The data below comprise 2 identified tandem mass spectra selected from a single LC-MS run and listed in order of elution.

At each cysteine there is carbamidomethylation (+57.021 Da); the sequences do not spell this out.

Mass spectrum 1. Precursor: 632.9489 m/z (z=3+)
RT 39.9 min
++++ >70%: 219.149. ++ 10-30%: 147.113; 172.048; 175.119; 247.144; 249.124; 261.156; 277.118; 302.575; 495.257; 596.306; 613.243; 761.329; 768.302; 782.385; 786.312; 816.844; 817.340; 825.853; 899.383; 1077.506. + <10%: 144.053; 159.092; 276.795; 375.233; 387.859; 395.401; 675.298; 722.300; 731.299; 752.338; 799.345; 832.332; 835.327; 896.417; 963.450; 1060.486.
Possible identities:
1. VFESEGDSKNWTSFNK and a sodium ion in place of a proton (+21.982 Da), position not fixed by the fragments 0.90
Annotated peaks:
- 147.113: y1
- 159.092: immonium W
- 219.149: a2
- 247.144: b2
- 249.124: FE-28 internal
- 261.156: y2
- 277.118: FE internal
- 495.257: y4
- 596.306: y5
- 752.338: y13-18^2+
- 761.329: y13^2+
- 782.385: y6
- 816.844: y14-18^2+
- 817.340: y14-17^2+
- 825.853: y14^2+
- 896.417: y7
- 899.383: y15^2+

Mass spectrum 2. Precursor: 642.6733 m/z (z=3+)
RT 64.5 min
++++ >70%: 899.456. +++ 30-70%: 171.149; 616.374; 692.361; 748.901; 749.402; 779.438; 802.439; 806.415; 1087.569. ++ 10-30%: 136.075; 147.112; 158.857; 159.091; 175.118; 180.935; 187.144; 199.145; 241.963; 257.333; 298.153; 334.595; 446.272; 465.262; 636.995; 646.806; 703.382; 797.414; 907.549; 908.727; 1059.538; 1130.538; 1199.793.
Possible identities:
1. KWDIPELDKYGIISAR with a sodium ion in place of a proton (+21.982 Da) (unlocalised) 0.90
Annotated peaks:
- 136.075: immonium Y
- 159.091: immonium W
- 175.118: y1
- 298.153: b2-17
- 446.272: y4
- 616.374: y6
- 636.995: p-17^3+
- 646.806: b10-18^2+
- 692.361: y12^2+
- 748.901: y13^2+
- 749.402: y13^2+ 13C
- 779.438: y7
- 797.414: b13^2+
- 806.415: y14^2+
- 899.456: y15^2+
- 1130.538: b9-17

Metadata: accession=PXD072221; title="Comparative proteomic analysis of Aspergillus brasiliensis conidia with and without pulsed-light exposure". The biological source of the sample is Aspergillus brasiliensis CBS 101740. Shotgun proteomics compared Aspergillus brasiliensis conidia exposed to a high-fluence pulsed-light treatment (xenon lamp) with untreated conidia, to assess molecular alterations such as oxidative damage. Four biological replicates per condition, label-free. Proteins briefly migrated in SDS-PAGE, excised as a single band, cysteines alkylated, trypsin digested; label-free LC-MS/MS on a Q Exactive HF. Conditions of this sample: strain: CBS 101740; material: conidia; treatment: pulsed light; dose: 1.24 J/cm2. Enzyme used for proteolysis: trypsin. The peptides were measured on Q Exactive HF.